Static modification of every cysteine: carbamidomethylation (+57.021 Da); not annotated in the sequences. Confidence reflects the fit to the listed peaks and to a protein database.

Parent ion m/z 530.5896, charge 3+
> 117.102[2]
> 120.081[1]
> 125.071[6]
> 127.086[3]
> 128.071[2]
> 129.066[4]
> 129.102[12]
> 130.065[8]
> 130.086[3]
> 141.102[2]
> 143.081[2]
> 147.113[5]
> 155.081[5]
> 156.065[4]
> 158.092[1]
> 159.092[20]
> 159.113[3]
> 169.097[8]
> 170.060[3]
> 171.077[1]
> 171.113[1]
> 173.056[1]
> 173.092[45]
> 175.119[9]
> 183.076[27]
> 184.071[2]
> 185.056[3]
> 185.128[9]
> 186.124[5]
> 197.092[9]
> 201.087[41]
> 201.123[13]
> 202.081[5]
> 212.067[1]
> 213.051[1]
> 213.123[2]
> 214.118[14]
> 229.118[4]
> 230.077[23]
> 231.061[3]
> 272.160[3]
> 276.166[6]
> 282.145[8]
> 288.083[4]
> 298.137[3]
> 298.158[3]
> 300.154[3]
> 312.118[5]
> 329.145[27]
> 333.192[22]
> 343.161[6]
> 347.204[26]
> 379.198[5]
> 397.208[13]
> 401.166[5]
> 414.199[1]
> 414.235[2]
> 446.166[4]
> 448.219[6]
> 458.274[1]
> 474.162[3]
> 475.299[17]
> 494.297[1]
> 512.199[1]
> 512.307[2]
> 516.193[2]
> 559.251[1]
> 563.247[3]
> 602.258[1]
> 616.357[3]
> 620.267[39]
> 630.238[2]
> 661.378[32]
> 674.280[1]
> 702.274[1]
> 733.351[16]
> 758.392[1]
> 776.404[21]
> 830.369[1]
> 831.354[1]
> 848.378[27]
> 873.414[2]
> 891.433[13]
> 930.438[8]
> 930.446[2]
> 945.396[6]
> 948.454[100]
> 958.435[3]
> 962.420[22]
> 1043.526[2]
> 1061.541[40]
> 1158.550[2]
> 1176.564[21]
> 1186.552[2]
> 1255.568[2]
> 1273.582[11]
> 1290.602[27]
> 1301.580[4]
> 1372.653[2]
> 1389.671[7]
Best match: [Delta:H(2)C(2)]-SSVNDIGDDWKATR (high, 85%); something unlisted (very low, 15%)
Calculated monoisotopic mass: 1588.7481 Da | Mass error: -0.7 ppm | Explained intensity: 66% | Bonds covered: 12 of 13 | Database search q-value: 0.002 | Species: Gallus gallus | Precursor neutral mass: 1588.747 Da | Residues the ladder does not order: S1-S2
Matched peaks: 175.119 y1 | 276.166 y2 | 347.204 y3 | 475.299 y4 | 661.378 y5 | 776.404 y6 | 891.433 y7 | 948.454 y8 | 1061.541 y9 | 1176.564 y10 | 1290.602 y11 | 1389.671 y12 | 201.087 b2 | 300.154 b3 | 414.199 b4 | 158.092 y1-NH3 | 458.274 y4-NH3 | 758.392 y6-H2O | 873.414 y7-H2O | 930.446 y8-H2O | 1043.526 y9-H2O | 1158.550 y10-H2O | 1273.582 y11-NH3 | 1372.653 y12-NH3 | 183.076 b2-H2O | 282.145 b3-H2O | 512.199 b5-NH3 | 173.092 a2 | 272.160 a3 | 171.113 int. IG | 173.056 int. GD | 186.124 int. VN-CO | 201.123 int. DI-CO | 202.081 int. ND-CO | 214.118 int. VN | 229.118 int. DI | 230.077 int. ND | 231.061 int. DD | 288.083 int. GDD | 329.145 int. VND | 343.161 int. NDI | 401.166 int. DIGD | 474.162 int. GDDW | 159.092 immonium W

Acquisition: Sample origin: Homo sapiens. Sample details: strain: HEK293T; material: cell lysate pulldown; extract: neutravidin affinity pulldown. The proteins underwent trypsin digestion. Instrument used: Orbitrap Exploris 480. Multiply charged fragments may be listed at their singly charged m/z, since the data were charge-deconvoluted.